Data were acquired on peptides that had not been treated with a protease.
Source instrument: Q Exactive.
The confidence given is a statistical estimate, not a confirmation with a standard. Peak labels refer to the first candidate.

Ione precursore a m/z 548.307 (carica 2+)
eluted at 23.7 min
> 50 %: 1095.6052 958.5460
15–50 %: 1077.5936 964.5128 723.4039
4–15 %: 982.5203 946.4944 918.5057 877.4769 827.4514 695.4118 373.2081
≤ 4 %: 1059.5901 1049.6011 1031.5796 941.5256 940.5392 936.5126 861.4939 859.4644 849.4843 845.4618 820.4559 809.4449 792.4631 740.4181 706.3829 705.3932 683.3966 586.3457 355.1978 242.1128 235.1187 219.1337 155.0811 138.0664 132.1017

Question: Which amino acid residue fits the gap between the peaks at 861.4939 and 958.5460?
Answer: Difference 97.0521, in line with proline (P) (residue mass 97.0528).

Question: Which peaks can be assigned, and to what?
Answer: y(1) +L (132.1017), y(2) +S (219.1337), y(4) +PG (373.2081), y(7) +KGF (705.3932), y(8) +R (861.4939), y(9) +P (958.5460), b(2) +HP (235.1187), b(6) (723.4039), b(7) +P (820.4559), b(8) +G (877.4769), b(9) +S (964.5128), y(4)-H2O (355.1978), y(9)-H2O (940.5392), y(9)-NH3 (941.5256), b(6)-NH3 (706.3829), b(8)-H2O (859.4644), b(9)-H2O (946.4944), a(6) (695.4118), a(7) (792.4631), a(8) (849.4843), a(9) (936.5126), prec (1095.6052), internal PG (155.0811), internal PGS (242.1128), internal PRKGF (586.3457), internal PRKGFP (683.3966)

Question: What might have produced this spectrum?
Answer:
- HPRKGFPGSL (high, 99%)

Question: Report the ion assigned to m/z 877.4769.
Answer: The ion b(8) gives the peak at m/z 877.4769; it corresponds to the first 8 residues (HPRKGFPG), charge 1+.

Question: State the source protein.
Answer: Histone-lysine N-methyltransferase, H3 lysine-79 specific (DOT1L, Q8TEK3), residues 1291 to 1300.

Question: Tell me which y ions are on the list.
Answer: y1, y2, y4, y7, y8 and y9.

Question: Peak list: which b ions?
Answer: b2, b6, b7, b8 and b9.